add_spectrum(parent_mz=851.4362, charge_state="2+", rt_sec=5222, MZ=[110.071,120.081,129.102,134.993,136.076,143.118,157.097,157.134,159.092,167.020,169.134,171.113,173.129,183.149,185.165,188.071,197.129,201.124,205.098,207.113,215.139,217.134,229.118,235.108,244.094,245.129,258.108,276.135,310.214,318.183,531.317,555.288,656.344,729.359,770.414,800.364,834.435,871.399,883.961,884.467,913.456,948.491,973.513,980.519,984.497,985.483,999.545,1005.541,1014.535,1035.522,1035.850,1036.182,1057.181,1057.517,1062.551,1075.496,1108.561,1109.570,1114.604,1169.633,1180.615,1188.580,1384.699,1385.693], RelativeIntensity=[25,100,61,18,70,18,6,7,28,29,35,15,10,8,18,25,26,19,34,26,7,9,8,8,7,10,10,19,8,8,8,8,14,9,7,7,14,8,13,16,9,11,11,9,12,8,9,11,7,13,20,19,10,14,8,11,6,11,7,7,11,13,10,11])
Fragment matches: 120.081 imm F, 143.118 a2, 159.092 imm W, 171.113 b2, 205.098 y1, 276.135 y2, 310.214 int PVL, 318.183 b3, 656.344 int PVLCKD, 729.359 y6, 973.513 b9, 1075.496 y9, 1169.633 b11, 1188.580 y10, 1384.699 y12, 1385.693 y12 M+1
Peptide: GIFPVLCKDPVQEAW [99%]
PTMs: none
Intensity explained: 31%
Protein: Pyruvate kinase PKM (PKM, P14618)
Precursor neutral mass: 1700.858 Da
Residues whose order the peaks leave open: G1-I2, P4-V5, C7-D9, P10-V11, Q12-E13

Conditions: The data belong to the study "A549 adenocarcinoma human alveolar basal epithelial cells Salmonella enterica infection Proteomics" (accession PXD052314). Species listed for the study: Escherichia coli and Homo sapiens. Recorded for this sample: strain: A549; material: cells. Protease: none. Setup: Orbitrap Exploris 480, HCD.